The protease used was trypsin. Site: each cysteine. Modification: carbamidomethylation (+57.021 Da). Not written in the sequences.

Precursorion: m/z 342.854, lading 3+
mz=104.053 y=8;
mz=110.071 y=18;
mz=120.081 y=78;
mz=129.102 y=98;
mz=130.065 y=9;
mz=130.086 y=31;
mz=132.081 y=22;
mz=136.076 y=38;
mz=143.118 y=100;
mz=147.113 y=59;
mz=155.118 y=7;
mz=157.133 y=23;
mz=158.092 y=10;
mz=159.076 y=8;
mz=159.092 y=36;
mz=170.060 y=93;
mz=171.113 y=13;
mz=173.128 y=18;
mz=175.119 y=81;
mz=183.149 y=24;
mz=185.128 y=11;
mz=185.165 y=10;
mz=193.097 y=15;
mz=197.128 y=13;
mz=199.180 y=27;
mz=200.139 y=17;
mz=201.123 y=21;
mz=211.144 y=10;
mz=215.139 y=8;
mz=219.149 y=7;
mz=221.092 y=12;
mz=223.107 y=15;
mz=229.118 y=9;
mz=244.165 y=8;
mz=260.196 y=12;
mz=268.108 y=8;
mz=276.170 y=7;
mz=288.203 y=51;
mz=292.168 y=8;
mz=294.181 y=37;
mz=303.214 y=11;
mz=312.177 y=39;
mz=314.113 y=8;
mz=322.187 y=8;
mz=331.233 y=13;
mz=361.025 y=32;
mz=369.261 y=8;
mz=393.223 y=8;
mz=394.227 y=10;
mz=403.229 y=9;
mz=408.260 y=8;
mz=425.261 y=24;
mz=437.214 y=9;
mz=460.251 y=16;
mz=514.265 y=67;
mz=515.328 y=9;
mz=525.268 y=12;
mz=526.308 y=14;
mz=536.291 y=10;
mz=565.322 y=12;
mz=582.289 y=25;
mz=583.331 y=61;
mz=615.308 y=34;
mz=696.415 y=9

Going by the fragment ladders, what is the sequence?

The precursor sits at m/z 342.854 with charge 3+, so the neutral mass is 1025.540 Da.

Here is the y series, read from the C-terminus and starting from water plus a proton (19.018):
y1 175.119: +156.101 = R
y2 312.177: +137.058 = H
y3 425.261: +113.084 = L/I
y4 526.308: +101.047 = T
y5 583.331: +57.023 = G
y6 696.415: +113.084 = L/I
From the final y ion to the full peptide (MH+): 330.13 = a gap of unknown composition

Putting the steps together: [gap 330.13]LGTLHR. This is not a full sequence. I and L are not distinguished.

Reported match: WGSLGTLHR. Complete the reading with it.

The gap of 330.13 is WGS, calculated 330.133.
Its calculated mass is 1025.541 Da, and the precursor gives 1025.540.

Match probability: 0.99
Identified fragments: 110.07 immonium H | 158.09 y1-NH3 | 159.09 immonium W | 175.12 y1 | 292.17 y5 2+ | 312.18 y2 | 425.26 y3 | 526.31 y4 | 565.32 y5-H2O | 583.33 y5 | 696.42 y6